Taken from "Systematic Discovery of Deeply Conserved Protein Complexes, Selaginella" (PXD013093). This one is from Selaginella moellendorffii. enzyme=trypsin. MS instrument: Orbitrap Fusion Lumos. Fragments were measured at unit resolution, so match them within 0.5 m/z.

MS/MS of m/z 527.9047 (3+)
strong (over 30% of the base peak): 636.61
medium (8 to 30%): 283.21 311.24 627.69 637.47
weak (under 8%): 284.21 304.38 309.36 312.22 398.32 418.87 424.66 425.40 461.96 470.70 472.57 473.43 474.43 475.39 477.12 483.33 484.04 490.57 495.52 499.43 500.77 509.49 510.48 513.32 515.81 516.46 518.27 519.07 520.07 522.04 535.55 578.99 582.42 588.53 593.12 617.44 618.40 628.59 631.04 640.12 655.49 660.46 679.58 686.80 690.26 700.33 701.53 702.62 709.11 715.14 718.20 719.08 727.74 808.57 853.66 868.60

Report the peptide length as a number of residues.
It contains 13 residues.

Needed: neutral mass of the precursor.
The neutral mass is 1580.692 Da, from (m/z − 1.00728) × 3.

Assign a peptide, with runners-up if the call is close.
FYSDFPAHPSEER [99%]

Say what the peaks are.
{"283.21": "a2+", "311.24": "b2+", "461.96": "y8++", "535.55": "y9++", "617.44": "y5+", "618.40": "y5+ 13C", "627.69": "y11-H2O++ or y11-NH3++", "636.61": "y11++"}

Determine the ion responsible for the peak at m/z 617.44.
The annotation at m/z 617.44 is y5+, which stands for the last 5 residues (PSEER), charge 1+.

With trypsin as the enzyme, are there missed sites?
Count: 0.

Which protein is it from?
Acetylornithine deacetylase (SELMODRAFT_106336, D8S173), residues 244 to 256 (shared; other genes: 1).

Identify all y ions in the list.
y5, y8, y9 and y11.